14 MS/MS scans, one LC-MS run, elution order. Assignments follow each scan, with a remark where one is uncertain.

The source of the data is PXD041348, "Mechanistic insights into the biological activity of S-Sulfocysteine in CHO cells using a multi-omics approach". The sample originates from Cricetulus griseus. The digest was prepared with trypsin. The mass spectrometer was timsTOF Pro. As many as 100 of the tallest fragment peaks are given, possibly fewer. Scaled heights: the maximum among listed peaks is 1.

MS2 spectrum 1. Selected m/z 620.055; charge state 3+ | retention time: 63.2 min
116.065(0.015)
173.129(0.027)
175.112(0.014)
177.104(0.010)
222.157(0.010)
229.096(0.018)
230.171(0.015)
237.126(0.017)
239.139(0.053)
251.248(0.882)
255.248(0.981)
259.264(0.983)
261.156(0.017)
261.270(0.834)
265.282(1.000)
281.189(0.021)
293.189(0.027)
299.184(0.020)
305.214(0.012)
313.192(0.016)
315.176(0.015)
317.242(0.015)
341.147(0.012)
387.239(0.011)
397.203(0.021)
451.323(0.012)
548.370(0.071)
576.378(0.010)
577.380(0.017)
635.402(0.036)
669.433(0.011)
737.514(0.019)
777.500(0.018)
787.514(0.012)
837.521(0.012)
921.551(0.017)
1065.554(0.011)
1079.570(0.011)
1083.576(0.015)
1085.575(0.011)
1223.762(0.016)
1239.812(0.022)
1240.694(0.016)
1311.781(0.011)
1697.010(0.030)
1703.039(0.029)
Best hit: [TMTpro]-K[TMTpro]SLGTQSPK[TMTpro] - 0.90
Elemental formula: C64[13C]21H147N15[15N]6O23 | Theoretical neutral mass: 1857.1505 Da | Bond coverage: 4 of 8
Fragment matches:
* 548.370 = y2
* 635.402 = y3
* 737.514 = b1
* 1223.762 = b6
* 451.323 = y1
* 305.214 = cleaved tag

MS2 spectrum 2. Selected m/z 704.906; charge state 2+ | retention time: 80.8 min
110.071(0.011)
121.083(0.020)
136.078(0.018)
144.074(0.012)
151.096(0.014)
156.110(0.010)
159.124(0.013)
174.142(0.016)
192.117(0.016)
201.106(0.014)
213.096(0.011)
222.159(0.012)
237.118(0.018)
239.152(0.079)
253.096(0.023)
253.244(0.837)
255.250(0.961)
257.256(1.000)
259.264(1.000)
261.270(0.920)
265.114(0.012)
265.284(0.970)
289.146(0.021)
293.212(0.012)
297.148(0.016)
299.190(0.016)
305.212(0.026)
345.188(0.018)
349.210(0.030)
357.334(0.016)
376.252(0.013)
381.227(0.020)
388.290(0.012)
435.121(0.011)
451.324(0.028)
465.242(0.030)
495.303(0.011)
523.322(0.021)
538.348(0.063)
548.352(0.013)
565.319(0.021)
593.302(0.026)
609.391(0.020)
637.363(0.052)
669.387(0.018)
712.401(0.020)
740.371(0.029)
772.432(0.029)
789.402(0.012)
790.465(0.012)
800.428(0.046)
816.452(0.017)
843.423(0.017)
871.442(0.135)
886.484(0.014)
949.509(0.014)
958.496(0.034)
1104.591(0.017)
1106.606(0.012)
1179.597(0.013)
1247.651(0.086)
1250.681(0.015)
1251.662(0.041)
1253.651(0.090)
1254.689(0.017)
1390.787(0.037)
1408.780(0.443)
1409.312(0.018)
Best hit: [TMTpro]-AFNYASK[TMTpro] - 0.90
Elemental formula: C53[13C]14H103N11[15N]4O17 | Theoretical neutral mass: 1407.8007 Da | Bond coverage: 6 of 6 | Source protein: Gamma-tubulin complex component (Tubgcp2, A0A8C2LCP4)
Fragment matches:
* 538.348 = y2
* 637.363 = b3
* 800.428 = b4
* 958.496 = b6
* 772.432 = a4
* 451.324 = y1
* 305.212 = cleaved tag
* 523.322 = b2
* 609.391 = y3
* 136.078 = immonium Y
* 376.252 = b1

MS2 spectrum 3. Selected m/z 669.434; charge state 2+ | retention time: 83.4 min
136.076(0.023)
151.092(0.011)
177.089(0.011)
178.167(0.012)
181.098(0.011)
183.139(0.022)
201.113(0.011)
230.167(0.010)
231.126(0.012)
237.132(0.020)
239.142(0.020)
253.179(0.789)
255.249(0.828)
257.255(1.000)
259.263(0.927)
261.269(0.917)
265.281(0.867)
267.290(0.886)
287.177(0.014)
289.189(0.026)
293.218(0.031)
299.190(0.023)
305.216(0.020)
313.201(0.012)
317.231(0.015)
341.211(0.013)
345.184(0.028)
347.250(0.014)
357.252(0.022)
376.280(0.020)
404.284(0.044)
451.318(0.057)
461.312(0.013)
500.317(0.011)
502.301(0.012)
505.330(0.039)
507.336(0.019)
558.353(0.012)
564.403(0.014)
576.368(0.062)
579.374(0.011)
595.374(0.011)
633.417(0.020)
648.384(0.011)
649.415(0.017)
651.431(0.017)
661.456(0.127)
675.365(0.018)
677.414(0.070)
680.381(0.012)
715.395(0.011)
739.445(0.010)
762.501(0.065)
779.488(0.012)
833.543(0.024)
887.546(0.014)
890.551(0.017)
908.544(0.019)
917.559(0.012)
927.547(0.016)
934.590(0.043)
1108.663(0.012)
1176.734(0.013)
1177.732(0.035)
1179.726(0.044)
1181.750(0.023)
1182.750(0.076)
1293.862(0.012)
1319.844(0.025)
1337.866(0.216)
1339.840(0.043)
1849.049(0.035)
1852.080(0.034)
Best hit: [TMTpro]-VTATPLK[TMTpro] - 0.90
Elemental formula: C49[13C]14H110N10[15N]4O16 | Theoretical neutral mass: 1336.8575 Da | Bond coverage: 6 of 6
Fragment matches:
* 1337.866 = p
* 661.456 = y3
* 677.414 = b4
* 762.501 = y4
* 576.368 = b3
* 451.318 = y1
* 404.284 = b1
* 934.590 = y6
* 505.330 = b2
* 833.543 = y5
* 305.216 = cleaved tag
* 649.415 = a4
* 564.403 = y2
* 887.546 = b6
* 558.353 = b3-H2O
* 917.559 = y6-NH3

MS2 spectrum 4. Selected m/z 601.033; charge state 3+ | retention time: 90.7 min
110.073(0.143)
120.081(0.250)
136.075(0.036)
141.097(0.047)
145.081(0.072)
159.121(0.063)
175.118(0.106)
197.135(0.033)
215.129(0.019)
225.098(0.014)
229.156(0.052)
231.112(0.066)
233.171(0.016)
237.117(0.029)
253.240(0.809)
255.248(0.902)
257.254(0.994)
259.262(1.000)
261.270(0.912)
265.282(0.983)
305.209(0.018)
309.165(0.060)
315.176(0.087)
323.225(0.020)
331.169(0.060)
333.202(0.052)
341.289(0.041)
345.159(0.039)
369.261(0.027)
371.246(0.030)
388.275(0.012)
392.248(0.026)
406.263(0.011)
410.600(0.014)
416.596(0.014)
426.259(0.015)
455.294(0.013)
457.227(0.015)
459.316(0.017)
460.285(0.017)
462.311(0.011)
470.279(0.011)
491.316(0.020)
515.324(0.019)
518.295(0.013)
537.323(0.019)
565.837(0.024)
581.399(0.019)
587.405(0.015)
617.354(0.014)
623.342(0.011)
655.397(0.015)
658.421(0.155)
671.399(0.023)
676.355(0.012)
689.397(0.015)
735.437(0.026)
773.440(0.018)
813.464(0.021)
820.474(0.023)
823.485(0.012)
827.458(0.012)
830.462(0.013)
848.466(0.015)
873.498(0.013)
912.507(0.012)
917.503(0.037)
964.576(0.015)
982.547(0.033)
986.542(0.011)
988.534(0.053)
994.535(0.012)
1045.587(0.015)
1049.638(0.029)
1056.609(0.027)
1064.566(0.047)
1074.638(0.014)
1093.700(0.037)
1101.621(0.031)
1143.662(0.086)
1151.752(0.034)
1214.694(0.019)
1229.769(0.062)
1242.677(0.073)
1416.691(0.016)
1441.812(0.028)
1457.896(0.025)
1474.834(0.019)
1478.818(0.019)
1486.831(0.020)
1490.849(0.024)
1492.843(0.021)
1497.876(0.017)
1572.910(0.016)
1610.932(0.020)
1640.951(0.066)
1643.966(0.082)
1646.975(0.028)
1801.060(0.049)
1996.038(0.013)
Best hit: [TMTpro]-K[TMTpro]FSGDVVLTAR - 0.90
Elemental formula: C69[13C]14H139N17[15N]4O22 | Theoretical neutral mass: 1800.0755 Da | Bond coverage: 7 of 10
Fragment matches:
* 120.081 = immonium F
* 658.421 = y6
* 175.118 = y1
* 1143.662 = b5
* 1064.566 = y10
* 917.503 = y9
* 369.261 = b1^2
* 671.399 = b7^2
* 773.440 = y7
* 460.285 = y4
* 830.462 = y8

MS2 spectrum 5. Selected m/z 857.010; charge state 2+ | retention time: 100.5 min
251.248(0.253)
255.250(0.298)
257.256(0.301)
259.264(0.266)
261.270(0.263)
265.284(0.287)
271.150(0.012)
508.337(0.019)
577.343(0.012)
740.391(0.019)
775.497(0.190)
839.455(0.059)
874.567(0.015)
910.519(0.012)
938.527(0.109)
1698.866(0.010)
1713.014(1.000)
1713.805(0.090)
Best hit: [TMTpro]-SQGYVVPGIGK[TMTpro] - 0.90
Elemental formula: C66[13C]14H131N15[15N]4O21 | Theoretical neutral mass: 1712.0118 Da | Bond coverage: 4 of 10
Fragment matches:
* 1713.014 = p
* 775.497 = y5
* 938.527 = b6
* 839.455 = b5
* 508.337 = y2
* 740.391 = b4
* 874.567 = y6

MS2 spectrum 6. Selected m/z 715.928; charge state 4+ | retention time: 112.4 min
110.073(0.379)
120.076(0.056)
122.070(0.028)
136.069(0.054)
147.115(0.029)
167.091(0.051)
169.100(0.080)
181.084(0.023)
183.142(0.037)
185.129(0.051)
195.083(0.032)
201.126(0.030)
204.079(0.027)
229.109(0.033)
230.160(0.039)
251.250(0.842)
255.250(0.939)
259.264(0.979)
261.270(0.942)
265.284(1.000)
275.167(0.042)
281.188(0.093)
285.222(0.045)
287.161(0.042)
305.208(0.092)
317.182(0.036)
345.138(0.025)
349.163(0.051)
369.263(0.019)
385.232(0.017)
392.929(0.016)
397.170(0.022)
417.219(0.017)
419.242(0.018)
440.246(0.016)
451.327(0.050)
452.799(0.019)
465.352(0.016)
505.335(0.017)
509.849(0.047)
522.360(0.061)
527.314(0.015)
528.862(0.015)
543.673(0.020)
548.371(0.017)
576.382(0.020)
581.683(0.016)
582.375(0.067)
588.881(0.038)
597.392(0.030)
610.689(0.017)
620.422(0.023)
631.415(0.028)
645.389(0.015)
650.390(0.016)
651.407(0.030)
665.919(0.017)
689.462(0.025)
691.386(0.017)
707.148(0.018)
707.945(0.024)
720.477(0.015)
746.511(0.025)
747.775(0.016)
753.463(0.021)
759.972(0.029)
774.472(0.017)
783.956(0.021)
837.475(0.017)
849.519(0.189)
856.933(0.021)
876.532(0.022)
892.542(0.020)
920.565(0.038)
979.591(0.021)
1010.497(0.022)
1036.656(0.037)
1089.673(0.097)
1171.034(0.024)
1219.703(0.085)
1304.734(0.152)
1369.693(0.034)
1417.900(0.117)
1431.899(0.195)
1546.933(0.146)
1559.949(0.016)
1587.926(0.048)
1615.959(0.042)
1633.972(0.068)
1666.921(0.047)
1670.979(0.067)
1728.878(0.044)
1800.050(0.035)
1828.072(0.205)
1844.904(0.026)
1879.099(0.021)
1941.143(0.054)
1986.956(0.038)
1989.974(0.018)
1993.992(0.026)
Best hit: [TMTpro]-K[TMTpro]PALASQLESHGIAPMVAK[TMTpro] - 0.99
Elemental formula: C110[13C]21H221N27[15N]6O34S | Theoretical neutral mass: 2859.6826 Da | Bond coverage: 11 of 18 | Source protein: Aldehyde dehydrogenase family 16 member A1 (Aldh16a1, G3I000)
Fragment matches:
* 110.073 = immonium H
* 1828.072 = b12
* 849.519 = y5
* 1546.933 = b9
* 1417.900 = b8
* 1633.972 = b10
* 522.360 = y2
* 1941.143 = b13
* 451.327 = y1
* 1666.921 = y13-H2O
* 509.849 = b4^2
* 1615.959 = b10-H2O
* 920.565 = y6
* 588.881 = b6^2
* 369.263 = b1^2
* 505.335 = y2-NH3

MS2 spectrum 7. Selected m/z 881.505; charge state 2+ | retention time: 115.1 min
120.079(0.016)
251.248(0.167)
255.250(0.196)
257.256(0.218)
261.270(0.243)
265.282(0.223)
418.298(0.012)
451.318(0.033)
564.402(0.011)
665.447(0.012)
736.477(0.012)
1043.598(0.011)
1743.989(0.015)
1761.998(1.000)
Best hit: [TMTpro]-IETAC[Carbamidomethyl]FATIK[TMTpro] - 0.90
Elemental formula: C67[13C]14H134N14[15N]4O22S | Theoretical neutral mass: 1760.9992 Da | Bond coverage: 6 of 9
Fragment matches:
* 1761.998 = p
* 451.318 = y1
* 120.079 = immonium F
* 665.447 = y3
* 736.477 = y4
* 418.298 = b1
* 1043.598 = y6
* 564.402 = y2

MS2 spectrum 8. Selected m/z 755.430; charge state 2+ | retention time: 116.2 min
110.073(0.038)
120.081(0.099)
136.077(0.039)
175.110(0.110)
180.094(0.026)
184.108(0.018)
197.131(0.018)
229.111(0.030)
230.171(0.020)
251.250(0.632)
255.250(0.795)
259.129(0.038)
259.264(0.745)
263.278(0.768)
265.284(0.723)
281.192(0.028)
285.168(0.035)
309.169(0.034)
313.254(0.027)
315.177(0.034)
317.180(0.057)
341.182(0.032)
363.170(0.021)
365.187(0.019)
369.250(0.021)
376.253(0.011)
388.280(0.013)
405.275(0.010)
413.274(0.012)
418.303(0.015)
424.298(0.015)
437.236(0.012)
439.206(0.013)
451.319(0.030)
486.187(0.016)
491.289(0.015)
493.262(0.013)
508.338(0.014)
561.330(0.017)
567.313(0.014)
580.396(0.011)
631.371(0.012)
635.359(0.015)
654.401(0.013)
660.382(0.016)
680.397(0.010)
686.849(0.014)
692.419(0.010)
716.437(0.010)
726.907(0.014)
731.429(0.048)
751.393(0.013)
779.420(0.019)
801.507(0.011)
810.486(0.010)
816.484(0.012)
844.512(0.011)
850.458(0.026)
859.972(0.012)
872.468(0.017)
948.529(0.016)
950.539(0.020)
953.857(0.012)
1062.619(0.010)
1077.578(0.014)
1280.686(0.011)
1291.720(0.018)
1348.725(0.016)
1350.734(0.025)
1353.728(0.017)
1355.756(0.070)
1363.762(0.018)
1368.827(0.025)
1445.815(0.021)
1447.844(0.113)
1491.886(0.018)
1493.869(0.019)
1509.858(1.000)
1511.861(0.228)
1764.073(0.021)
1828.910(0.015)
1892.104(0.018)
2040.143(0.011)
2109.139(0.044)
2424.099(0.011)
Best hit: [TMTpro]-QQVALFAAAMR - 0.90
Elemental formula: C61[13C]7H113N17[15N]2O17S | Theoretical neutral mass: 1508.8458 Da | Bond coverage: 6 of 10 | Source protein: Acetoacetyl-CoA synthetase (Aacs, A0A8C2MQ59)
Fragment matches:
* 120.081 = immonium F
* 731.429 = b4
* 850.458 = y8
* 779.420 = y7
* 561.330 = b2
* 660.382 = b3
* 1077.578 = y10
* 844.512 = b5
* 1062.619 = b7
* 405.275 = a1

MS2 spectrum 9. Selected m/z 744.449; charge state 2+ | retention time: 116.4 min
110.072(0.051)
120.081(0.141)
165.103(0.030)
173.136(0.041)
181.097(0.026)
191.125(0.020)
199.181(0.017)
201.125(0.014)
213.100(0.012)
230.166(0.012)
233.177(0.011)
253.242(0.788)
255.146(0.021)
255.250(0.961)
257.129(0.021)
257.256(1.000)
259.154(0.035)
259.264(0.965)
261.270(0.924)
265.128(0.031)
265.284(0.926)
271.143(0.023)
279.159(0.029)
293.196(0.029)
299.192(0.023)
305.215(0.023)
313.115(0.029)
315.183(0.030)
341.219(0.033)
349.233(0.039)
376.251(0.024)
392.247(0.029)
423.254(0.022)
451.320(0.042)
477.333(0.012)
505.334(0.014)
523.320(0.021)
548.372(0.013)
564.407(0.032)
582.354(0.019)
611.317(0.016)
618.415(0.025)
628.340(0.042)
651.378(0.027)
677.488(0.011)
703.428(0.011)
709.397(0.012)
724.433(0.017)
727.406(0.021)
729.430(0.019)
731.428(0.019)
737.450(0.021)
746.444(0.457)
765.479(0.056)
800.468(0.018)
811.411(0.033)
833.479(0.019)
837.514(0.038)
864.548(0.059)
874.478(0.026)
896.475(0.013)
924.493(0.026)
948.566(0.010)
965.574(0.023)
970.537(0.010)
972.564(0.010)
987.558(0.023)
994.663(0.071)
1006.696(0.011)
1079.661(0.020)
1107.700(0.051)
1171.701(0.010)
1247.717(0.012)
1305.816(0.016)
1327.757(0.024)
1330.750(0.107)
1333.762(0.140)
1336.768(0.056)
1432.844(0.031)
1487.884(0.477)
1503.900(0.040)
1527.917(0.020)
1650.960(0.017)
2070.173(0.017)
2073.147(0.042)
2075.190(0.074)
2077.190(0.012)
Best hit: [TMTpro]-AFQC[Carbamidomethyl]LLK[TMTpro] - 0.90
Elemental formula: C56[13C]14H116N12[15N]4O16S | Theoretical neutral mass: 1486.8827 Da | Bond coverage: 6 of 6
Fragment matches:
* 1487.884 = p
* 120.081 = immonium F
* 451.320 = y1
* 837.514 = y4
* 811.411 = b4
* 564.407 = y2
* 651.378 = b3
* 924.493 = b5
* 376.251 = b1
* 965.574 = y5
* 305.215 = cleaved tag
* 523.320 = b2
* 677.488 = y3

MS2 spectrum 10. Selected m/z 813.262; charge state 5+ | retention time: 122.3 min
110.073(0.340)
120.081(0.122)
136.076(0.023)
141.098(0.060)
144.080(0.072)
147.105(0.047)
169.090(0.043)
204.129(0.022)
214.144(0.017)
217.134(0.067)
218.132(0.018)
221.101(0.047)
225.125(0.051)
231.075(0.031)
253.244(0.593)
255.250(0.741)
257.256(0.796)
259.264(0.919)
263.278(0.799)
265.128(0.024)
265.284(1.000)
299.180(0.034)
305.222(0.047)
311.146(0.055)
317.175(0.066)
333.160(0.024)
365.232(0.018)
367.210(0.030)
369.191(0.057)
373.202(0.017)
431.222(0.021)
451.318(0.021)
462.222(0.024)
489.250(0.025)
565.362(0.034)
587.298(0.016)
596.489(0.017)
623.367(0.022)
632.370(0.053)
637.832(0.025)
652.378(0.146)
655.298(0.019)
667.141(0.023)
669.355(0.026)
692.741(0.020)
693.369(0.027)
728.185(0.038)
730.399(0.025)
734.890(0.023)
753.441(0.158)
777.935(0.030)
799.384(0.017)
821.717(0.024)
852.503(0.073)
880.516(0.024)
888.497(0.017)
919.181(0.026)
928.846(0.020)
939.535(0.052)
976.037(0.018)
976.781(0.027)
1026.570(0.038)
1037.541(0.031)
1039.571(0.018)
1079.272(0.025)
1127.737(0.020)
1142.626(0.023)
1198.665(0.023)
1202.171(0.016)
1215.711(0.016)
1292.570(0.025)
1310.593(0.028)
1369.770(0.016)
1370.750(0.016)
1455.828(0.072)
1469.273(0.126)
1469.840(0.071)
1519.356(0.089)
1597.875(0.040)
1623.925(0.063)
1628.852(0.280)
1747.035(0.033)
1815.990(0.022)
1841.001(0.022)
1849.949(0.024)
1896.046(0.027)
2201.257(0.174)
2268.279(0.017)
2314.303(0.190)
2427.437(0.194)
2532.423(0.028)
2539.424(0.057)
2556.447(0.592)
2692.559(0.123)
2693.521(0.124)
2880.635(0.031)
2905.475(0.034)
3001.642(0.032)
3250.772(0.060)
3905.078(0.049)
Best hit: [TMTpro]-IALDK[TMTpro]NPETRPSAAQLLEHPFVSSVTSNK[TMTpro] - 0.90
Elemental formula: C162[13C]21H300N42[15N]6O54 | Theoretical neutral mass: 4061.2731 Da | Bond coverage: 12 of 28
Fragment matches:
* 2556.447 = b18
* 110.073 = immonium H
* 2427.437 = b17
* 2314.303 = b16
* 2201.257 = b15
* 753.441 = y4
* 2693.521 = b19
* 120.081 = immonium F
* 852.503 = y5
* 2539.424 = b18-NH3
* 939.535 = y6
* 1026.570 = y7
* 565.362 = y2
* 1747.035 = b10
* 451.318 = y1
* 1369.770 = y10

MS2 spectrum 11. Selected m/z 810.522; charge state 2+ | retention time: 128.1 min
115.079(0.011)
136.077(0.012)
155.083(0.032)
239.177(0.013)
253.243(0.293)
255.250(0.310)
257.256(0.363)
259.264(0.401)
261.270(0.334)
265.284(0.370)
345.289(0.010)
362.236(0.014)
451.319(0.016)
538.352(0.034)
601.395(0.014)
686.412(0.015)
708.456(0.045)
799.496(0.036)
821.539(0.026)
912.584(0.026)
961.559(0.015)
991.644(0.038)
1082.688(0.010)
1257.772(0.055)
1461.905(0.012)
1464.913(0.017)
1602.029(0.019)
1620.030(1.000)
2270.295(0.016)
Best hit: [TMTpro]-GPGIGLLGISK[TMTpro] - 0.90
Elemental formula: C62[13C]14H132N14[15N]4O19 | Theoretical neutral mass: 1619.0267 Da | Bond coverage: 7 of 10
Fragment matches:
* 1620.030 = p
* 708.456 = y4
* 991.644 = y7
* 799.496 = b6
* 538.352 = y2
* 912.584 = b7
* 821.539 = y5
* 451.319 = y1
* 686.412 = b5
* 362.236 = b1
* 1082.688 = b9

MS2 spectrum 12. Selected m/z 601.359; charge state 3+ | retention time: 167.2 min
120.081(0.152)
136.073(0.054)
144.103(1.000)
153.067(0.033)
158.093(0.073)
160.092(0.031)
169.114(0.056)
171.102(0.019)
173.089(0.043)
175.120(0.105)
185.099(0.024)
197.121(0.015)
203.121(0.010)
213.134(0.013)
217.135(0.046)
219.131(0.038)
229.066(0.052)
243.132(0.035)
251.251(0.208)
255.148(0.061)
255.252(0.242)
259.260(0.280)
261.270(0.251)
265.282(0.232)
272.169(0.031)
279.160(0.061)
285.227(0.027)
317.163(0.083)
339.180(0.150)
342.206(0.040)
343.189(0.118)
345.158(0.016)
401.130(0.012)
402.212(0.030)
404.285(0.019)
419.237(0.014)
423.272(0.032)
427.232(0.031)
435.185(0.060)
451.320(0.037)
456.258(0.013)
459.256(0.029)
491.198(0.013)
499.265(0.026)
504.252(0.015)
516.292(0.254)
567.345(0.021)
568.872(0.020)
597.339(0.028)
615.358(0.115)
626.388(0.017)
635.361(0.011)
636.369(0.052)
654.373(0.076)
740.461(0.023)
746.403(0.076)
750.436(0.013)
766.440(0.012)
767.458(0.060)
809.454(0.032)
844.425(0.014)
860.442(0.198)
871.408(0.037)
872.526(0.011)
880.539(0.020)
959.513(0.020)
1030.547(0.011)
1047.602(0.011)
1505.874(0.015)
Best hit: [TMTpro]-VYSLLLGDWK[TMTpro] - 0.90
Elemental formula: C74[13C]14H138N14[15N]4O21 | Theoretical neutral mass: 1801.0635 Da | Bond coverage: 7 of 9
Fragment matches:
* 654.373 = b3
* 767.458 = b4
* 136.073 = immonium Y
* 636.369 = b3-H2O
* 451.320 = y1
* 809.454 = y4
* 567.345 = b2
* 880.539 = b5
* 404.285 = b1
* 626.388 = a3

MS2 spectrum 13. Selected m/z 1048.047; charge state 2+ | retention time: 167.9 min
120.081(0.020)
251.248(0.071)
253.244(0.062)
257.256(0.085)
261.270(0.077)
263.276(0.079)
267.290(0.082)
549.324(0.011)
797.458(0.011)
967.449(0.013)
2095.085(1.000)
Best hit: [TMTpro]-LMFTAFLPDSTGSFTR - 0.60 or something else - 0.40
Fragment matches:
* 2095.085 = p
* 120.081 = immonium F
* 967.449 = y9
* 797.458 = b4

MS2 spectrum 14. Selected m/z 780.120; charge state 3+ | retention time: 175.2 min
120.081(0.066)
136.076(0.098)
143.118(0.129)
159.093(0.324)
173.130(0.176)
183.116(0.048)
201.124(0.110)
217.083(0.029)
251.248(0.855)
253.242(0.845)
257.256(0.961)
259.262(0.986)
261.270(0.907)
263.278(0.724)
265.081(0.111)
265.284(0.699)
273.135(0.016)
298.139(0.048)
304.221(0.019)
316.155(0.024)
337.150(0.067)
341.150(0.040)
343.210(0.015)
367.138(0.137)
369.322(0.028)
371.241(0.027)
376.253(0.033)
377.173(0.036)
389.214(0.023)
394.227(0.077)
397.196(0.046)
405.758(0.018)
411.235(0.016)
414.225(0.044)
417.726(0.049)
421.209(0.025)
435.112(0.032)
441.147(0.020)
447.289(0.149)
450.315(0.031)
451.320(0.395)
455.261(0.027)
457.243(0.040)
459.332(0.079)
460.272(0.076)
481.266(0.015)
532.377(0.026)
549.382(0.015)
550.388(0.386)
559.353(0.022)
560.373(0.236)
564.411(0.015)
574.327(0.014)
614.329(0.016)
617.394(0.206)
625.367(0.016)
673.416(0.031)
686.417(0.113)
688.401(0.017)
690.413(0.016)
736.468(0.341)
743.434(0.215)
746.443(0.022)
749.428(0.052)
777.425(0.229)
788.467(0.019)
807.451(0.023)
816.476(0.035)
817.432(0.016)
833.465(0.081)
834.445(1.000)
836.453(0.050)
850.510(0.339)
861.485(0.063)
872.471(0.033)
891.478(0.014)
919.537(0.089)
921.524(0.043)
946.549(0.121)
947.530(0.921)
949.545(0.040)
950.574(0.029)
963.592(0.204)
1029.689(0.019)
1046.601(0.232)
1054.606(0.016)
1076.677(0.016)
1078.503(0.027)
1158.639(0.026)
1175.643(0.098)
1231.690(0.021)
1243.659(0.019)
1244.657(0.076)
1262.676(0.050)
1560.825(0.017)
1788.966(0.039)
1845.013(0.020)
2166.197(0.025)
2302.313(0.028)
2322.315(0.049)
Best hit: [TMTpro]-AAIGC[Carbamidomethyl]GIVESILNWVK[TMTpro] - 0.99
Elemental formula: C94[13C]14H178N22[15N]4O28S | Theoretical neutral mass: 2337.3376 Da | Bond coverage: 15 of 15 | Source protein: DNA topoisomerase 2-alpha (TOP2A, P41515)
Fragment matches:
* 834.445 = b6
* 947.530 = b7
* 451.320 = y1
* 550.388 = y2
* 736.468 = y3
* 850.510 = y4
* 159.093 = immonium W
* 560.373 = b3
* 1046.601 = b8
* 777.425 = b5
* 617.394 = b4
* 963.592 = y5
* 447.289 = b2
* 1175.643 = b9
* 919.537 = a7
* 1244.657 = b10-H2O
* 861.485 = y12^2
* 749.428 = a5
* 1262.676 = b10
* 1788.966 = b14
* 376.253 = b1
* 532.377 = a3
* 1076.677 = y6